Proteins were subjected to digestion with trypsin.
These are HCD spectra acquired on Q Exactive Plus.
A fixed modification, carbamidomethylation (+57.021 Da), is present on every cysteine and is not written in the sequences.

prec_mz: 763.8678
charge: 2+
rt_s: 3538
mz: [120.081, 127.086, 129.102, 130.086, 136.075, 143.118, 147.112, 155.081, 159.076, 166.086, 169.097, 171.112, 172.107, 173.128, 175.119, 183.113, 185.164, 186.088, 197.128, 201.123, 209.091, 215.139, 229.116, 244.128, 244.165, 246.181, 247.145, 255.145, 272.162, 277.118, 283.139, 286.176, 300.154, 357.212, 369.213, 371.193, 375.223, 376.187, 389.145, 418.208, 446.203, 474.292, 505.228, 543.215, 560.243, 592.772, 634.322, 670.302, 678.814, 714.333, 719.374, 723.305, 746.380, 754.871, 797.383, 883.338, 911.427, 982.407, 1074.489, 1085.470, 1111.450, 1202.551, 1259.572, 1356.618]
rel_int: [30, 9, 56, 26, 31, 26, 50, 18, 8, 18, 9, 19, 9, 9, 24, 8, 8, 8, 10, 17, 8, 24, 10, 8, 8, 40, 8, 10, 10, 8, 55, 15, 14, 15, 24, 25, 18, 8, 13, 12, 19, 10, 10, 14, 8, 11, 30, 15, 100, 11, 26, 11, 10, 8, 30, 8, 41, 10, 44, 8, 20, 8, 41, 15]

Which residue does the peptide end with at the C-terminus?
Lysine, symbol K.

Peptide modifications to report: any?
No modification to report.

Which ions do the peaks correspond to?
y1 +K = 147.112, y2 +V = 246.181, y3 +E = 375.223, y4 +V = 474.292, y5 +C = 634.322, y6 +Y = 797.383, y7 +N = 911.427, y8 +Y = 1074.489, y9 +Q = 1202.551, y10 +G = 1259.572, y11 +P = 1356.618, y11^2 = 678.814, y12^2 +A = 714.333, b2 +VA = 171.112, y1-H2O = 129.102, y1-NH3 = 130.086, y3-H2O = 357.212, y9-H2O^2 = 592.772, y11-NH3^2 = 670.302, a2 = 143.118, internal PG-CO = 127.086, internal PG = 155.081, internal AP = 169.097, internal GQ = 186.088, internal VE-CO = 201.123, internal VE = 229.116, internal PGQ = 283.139, internal PGQY = 446.203, internal PGQYN = 560.243, internal PGQYNY = 723.305, imm(Y) = 136.075

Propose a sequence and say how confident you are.
  VAPGQYNYCVEVK | confident

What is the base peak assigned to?
The annotation at m/z 678.814 is y11^2, which stands for the last 11 residues (PGQYNYCVEVK), charge 2+.

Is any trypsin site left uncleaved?
Zero missed sites.

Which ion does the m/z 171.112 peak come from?
Identity of m/z 171.112: b2 - the first 2 residues (VA), charge 1+.

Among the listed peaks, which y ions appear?
y1, y2, y3, y4, y5, y6, y7, y8, y9, y10, y11 and y12.